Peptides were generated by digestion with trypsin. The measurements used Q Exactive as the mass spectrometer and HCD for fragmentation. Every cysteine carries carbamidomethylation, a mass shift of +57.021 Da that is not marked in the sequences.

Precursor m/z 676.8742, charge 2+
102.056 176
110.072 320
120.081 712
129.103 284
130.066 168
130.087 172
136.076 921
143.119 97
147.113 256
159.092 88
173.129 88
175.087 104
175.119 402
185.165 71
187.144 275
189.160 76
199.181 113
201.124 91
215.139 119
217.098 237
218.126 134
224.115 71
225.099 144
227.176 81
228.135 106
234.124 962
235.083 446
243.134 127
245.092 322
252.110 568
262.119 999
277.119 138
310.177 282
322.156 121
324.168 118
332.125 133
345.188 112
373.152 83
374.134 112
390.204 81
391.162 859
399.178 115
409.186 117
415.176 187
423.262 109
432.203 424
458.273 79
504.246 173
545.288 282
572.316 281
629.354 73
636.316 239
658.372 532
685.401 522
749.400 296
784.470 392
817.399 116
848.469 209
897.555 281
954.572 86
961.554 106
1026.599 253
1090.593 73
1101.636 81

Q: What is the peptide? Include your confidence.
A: NHFSIAFIIYK [near certain, 99%]

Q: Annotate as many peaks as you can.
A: imm Y (136.076), imm F (120.081), b2 (252.110), b2-NH3 (235.083), imm H (110.072), y1-H2O (129.103), y2 (310.177), y1 (147.113), y1-NH3 (130.087), b7 (817.399), b3 (399.178), y3 (423.262), y8 (954.572), y9 (1101.636), a2 (224.115)
Further peaks fit a co-eluting peptide: NFELVINLSM[+15.9949]R (2+, m/z 676.35): y1 (175.119), b2 (262.119), y2 (322.156), b3 (391.162), y3 (409.186), b4 (504.246), y5 (636.316), y6 (749.400), y7 (848.469), y8 (961.554), y9 (1090.593)